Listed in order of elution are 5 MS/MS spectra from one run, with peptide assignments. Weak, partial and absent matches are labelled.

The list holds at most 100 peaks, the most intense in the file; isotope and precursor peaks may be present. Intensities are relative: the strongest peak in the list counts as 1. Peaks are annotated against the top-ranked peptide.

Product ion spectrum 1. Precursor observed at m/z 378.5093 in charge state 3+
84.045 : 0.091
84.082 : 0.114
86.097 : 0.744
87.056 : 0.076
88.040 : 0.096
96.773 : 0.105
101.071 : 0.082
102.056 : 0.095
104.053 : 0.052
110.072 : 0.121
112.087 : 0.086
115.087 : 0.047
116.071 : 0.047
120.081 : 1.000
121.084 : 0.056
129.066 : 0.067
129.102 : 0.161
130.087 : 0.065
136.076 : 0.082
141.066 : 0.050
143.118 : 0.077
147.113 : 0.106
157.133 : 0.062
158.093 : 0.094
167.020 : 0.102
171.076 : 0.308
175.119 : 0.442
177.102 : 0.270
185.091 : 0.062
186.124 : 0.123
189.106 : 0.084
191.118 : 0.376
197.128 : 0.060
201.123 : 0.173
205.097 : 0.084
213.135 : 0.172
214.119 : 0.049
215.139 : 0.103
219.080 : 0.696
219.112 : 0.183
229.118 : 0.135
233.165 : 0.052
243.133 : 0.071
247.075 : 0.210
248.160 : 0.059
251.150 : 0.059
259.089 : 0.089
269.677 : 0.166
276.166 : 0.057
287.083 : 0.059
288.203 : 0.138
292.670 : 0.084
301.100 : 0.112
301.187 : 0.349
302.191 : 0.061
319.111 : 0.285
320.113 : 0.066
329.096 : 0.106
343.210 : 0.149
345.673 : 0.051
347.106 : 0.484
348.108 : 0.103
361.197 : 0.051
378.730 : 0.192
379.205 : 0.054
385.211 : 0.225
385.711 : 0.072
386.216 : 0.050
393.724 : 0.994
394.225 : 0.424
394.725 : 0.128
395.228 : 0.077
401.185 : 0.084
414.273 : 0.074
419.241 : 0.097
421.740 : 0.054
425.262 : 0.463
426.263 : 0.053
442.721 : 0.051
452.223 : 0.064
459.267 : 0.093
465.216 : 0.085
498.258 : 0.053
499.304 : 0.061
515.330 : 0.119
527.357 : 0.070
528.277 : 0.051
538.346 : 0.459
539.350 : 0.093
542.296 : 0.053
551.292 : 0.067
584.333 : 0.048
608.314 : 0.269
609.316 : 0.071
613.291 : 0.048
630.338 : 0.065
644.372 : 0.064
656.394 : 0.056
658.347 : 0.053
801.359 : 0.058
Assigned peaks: [(175.119, "y1 +R"), (361.197, "y2 +W"), (498.258, "y3 +H"), (801.359, "y6 +STD"), (401.185, "y6^2"), (465.216, "y8^2 +GA"), (205.097, "b2 +GF"), (158.093, "y1-NH3"), (177.102, "a2"), (88.040, "imm. D"), (110.072, "imm. H"), (112.087, "imm. R-NH3"), (120.081, "imm. F"), (121.084, "imm. F M+1")]
Proposed sequence: GFGASTDHWR
Est. probability: 0.85
Matched intensity: 17%
Bond coverage: 5 of 9
Residues whose order the peaks leave open: G1-F2, G3-A4, S5-D7

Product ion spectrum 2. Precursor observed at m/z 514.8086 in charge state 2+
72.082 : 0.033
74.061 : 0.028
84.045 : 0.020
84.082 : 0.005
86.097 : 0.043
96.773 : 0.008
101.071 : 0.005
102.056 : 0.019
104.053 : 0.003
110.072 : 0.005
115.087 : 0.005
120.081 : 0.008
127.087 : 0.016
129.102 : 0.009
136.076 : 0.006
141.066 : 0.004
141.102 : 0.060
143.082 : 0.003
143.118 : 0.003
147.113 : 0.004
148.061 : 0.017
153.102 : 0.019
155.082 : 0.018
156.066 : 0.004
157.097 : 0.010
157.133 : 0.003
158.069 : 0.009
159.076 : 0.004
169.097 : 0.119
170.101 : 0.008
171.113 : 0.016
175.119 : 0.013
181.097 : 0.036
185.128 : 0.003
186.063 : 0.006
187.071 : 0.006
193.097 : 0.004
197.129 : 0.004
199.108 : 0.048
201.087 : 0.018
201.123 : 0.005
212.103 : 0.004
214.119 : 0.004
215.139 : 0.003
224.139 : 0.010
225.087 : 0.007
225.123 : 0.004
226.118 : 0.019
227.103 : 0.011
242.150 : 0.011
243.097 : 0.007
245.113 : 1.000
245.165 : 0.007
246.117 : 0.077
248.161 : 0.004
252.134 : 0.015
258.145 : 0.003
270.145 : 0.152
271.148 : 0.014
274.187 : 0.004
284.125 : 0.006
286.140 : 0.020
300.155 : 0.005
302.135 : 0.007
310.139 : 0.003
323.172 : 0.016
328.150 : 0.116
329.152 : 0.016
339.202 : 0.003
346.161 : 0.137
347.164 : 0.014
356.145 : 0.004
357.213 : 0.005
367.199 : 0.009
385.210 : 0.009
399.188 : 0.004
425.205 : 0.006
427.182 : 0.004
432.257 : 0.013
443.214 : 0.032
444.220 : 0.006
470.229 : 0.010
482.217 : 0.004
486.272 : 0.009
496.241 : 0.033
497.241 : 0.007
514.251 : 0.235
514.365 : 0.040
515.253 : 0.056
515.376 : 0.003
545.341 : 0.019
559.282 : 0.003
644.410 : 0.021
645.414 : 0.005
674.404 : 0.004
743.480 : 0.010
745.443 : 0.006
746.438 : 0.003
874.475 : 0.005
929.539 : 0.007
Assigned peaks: [(175.119, "y1 +R"), (274.187, "y2 +V"), (432.257, "y4 +GT"), (545.341, "y5 +L"), (644.410, "y6 +V"), (743.480, "y7 +V"), (929.539, "y9 +GE"), (157.097, "b2 +VG"), (286.140, "b3 +E"), (385.210, "b4 +V"), (367.199, "b4-H2O"), (129.102, "a2"), (258.145, "a3"), (357.213, "a4"), (72.082, "imm. V"), (74.061, "imm. T"), (84.045, "imm. E-H2O"), (86.097, "imm. L/I"), (102.056, "imm. E"), (645.414, "y6 M+1")]
Proposed sequence: VGEVVLGTVR
Est. probability: 0.85
Matched intensity: 10%
Bond coverage: 8 of 9
Residues whose order the peaks leave open: G7-T8

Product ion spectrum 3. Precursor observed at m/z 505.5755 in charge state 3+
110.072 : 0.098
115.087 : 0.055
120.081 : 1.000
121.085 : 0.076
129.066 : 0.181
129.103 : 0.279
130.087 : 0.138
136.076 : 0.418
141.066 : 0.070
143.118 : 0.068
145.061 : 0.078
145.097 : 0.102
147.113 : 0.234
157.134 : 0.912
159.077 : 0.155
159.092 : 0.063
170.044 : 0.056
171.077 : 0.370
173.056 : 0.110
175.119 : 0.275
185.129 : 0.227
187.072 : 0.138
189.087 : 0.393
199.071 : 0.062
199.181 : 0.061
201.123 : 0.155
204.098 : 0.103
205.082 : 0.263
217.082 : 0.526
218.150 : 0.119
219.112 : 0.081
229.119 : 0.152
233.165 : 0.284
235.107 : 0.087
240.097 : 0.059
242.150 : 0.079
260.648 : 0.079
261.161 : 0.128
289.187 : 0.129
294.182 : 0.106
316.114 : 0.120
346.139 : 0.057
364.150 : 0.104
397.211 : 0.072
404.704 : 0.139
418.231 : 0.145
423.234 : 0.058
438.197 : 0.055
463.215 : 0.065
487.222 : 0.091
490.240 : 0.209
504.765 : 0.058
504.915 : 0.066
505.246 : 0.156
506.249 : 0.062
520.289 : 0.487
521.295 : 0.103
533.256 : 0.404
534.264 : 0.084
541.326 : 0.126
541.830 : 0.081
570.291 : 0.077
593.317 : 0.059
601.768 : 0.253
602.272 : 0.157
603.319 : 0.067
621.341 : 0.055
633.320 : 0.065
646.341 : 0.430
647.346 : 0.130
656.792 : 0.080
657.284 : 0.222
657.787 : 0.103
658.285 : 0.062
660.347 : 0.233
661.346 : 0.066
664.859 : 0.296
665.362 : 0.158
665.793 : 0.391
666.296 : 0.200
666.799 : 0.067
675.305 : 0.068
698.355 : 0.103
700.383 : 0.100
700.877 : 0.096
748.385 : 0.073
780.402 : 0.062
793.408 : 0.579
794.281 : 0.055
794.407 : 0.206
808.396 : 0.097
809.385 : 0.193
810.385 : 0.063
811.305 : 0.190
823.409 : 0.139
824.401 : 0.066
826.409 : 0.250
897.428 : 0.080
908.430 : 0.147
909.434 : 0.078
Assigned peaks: [(175.119, "y1 +R"), (423.234, "y3 +TF"), (520.289, "y4 +P"), (260.648, "y4^2"), (601.768, "y10^2"), (665.793, "y11^2 +Q"), (185.129, "b2 +AL"), (656.792, "y11-H2O^2"), (157.134, "a2"), (120.081, "imm. F"), (121.085, "imm. F M+1"), (521.295, "y4 M+1"), (602.272, "y10^2 M+1"), (666.296, "y11^2 M+1"), (666.799, "y11^2 M+2")]
Proposed sequence: ALQSLSEEDPTFR and a sodium ion in place of a proton (+21.982 Da), position not fixed by the fragments
Est. probability: 0.90

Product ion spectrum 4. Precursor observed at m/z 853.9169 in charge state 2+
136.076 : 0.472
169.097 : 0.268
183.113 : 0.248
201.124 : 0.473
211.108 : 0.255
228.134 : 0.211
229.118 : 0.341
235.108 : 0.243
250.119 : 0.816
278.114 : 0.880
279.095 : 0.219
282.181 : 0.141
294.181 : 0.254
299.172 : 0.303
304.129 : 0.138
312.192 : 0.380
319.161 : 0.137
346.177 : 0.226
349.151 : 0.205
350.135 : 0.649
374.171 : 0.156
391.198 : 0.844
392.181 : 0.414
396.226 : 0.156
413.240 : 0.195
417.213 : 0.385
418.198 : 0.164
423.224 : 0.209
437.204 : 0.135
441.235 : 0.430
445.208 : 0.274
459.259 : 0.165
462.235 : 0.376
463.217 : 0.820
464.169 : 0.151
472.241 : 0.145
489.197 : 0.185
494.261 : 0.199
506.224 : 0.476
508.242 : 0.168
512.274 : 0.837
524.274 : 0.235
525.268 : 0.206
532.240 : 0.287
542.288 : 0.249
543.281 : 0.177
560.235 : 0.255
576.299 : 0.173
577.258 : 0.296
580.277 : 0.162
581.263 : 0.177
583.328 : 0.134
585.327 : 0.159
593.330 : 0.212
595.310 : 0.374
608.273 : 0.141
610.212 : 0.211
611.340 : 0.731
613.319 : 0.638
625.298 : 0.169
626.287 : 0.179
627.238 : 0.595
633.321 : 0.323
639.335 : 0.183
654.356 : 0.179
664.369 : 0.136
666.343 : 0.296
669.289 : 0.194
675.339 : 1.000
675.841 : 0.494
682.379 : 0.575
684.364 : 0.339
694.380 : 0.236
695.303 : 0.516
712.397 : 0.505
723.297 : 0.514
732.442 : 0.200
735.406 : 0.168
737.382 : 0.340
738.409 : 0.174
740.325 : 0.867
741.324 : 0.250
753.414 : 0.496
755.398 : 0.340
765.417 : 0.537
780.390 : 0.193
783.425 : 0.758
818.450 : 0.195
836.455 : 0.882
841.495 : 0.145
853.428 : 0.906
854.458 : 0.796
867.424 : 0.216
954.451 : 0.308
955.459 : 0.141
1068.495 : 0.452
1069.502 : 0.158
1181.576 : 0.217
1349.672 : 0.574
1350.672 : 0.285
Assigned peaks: [(319.161, "y2 +K(+57.02)D"), (463.217, "y4 +GS"), (576.299, "y5 +L"), (633.321, "y6 +G"), (780.390, "y7 +F"), (867.424, "y8 +S"), (954.451, "y9 +S"), (1068.495, "y10 +N"), (1181.576, "y11 +L"), (1349.672, "y13 +PA"), (675.339, "y13^2"), (229.118, "b2 +EV"), (639.335, "b6"), (445.208, "y4-H2O"), (211.108, "b2-H2O"), (437.204, "b4-H2O"), (508.242, "b5-H2O"), (201.124, "a2"), (611.340, "a6"), (228.134, "int GLG"), (282.181, "int PAL"), (299.172, "int ALN"), (396.226, "int PALN"), (675.841, "y13^2 M+1"), (955.459, "y9 M+1"), (1069.502, "y10 M+1"), (1350.672, "y13 M+1")]
Proposed sequence: EVEPALNSSFGLGSK(+57.02)D
Est. probability: 0.60
Other contenders: EVEPALNSSFGLGSKD(+57.02) (0.10)
The fragments leave the site open.

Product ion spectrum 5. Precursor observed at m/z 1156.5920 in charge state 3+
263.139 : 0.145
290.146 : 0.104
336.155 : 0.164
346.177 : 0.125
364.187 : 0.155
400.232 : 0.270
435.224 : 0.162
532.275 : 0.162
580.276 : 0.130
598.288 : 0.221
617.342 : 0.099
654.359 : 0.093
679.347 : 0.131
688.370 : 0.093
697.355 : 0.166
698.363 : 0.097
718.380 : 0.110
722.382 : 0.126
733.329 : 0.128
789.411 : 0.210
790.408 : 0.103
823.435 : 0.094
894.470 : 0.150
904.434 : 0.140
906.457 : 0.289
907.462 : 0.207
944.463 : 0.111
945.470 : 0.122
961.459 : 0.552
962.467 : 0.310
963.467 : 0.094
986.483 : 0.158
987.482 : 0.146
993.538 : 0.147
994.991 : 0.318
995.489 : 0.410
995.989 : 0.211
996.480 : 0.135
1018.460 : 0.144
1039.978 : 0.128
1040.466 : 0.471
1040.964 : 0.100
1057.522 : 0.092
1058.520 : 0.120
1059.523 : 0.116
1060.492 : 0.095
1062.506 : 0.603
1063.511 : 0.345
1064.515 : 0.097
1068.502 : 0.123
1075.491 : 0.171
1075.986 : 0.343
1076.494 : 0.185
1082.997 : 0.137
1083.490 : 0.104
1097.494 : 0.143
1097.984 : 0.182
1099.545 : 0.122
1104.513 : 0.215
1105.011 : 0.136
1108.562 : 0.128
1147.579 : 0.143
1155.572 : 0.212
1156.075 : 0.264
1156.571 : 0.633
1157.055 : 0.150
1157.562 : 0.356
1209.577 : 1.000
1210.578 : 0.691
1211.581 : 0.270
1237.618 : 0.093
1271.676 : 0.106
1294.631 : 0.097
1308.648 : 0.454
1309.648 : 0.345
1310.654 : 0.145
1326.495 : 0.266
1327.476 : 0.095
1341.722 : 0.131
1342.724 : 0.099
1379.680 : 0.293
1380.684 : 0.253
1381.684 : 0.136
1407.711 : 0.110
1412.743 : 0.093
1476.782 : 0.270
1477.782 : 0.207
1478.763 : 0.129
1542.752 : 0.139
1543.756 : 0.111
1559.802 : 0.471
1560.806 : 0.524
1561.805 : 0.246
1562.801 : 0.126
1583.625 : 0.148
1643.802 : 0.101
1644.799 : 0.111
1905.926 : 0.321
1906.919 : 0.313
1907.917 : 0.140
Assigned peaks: [(290.146, "y2 +DR"), (532.275, "y4 +LE"), (718.380, "y6 +SV"), (789.411, "y7 +A"), (904.434, "y8 +D"), (961.459, "y9 +G"), (1062.506, "y10 +T"), (1209.577, "y11 +F"), (1308.648, "y12 +V"), (1379.680, "y13 +A"), (1542.752, "y14 +Y"), (1643.802, "y15 +T"), (1905.926, "y17 +YV"), (1559.802, "b13"), (944.463, "y17-H2O^2"), (1155.572, "p^3"), (336.155, "int TYA"), (346.177, "int YVT-H2O"), (364.187, "int YVT"), (435.224, "int VTYA"), (790.408, "y7 M+1"), (962.467, "y9 M+1"), (963.467, "y9 M+2"), (1063.511, "y10 M+1"), (1064.515, "y10 M+2"), (1210.578, "y11 M+1"), (1211.581, "y11 M+2"), (1309.648, "y12 M+1"), (1310.654, "y12 M+2"), (1380.684, "y13 M+1"), (1381.684, "y13 M+2"), (1543.756, "y14 M+1"), (1560.806, "b13 M+1"), (1561.805, "b13 M+2"), (1562.801, "b13 M+3"), (1644.799, "y15 M+1"), (1906.919, "y17 M+1"), (1907.917, "y17 M+2")]
Proposed sequence: MAAC(+57.02)LRDMEIVLRYVTYAVFTGDASVLEDR picked at isotope +3
Est. probability: 0.90
Matched intensity: 48%
Bond coverage: 13 of 29
Residues whose order the peaks leave open: M1-R13, Y14-V15, S25-V26, L27-E28, D29-R30

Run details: Proteolysis was carried out with trypsin. MS/MS on Q Exactive, fragmentation by HCD.